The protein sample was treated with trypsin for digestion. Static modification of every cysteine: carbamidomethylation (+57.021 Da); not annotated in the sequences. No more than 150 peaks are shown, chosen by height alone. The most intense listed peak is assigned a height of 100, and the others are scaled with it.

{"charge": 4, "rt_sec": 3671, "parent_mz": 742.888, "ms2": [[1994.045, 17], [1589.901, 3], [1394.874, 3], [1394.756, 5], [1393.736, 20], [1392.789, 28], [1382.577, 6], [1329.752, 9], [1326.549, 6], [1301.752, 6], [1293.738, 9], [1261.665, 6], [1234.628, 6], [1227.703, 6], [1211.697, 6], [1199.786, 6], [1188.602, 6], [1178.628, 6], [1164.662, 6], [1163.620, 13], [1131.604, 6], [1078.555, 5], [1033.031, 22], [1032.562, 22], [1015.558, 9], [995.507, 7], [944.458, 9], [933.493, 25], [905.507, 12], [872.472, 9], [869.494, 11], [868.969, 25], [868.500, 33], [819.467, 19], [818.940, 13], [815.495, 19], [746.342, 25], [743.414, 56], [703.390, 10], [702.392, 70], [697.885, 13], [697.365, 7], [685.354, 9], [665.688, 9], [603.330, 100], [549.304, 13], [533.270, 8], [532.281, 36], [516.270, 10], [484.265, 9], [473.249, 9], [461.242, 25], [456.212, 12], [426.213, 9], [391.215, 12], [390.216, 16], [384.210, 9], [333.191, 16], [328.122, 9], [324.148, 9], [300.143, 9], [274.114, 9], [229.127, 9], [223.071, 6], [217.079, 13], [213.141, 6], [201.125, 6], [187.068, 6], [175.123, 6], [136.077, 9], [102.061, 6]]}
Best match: DIM(ox)VTIRPHVLTPFVEECLVAAAGGTR
Confidence: 90%
Elemental formula: C130H214N36O39S2; Theoretical neutral mass: 2967.5310 Da; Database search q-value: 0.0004; Order not shown by the fragments: D1-V10, L11-T12, P13-F14, C18-L19, G25-R27
Annotation:
333.191: y3
390.216: y4
461.242: y5
532.281: y6
603.330: y7
702.392: y8
1178.628: b10
1392.789: b12
818.940: b14++
868.500: b15++
1994.045: b17
685.354: y8-NH3
1131.604: y21-H2O++
201.125: a2
703.390: y8 isotope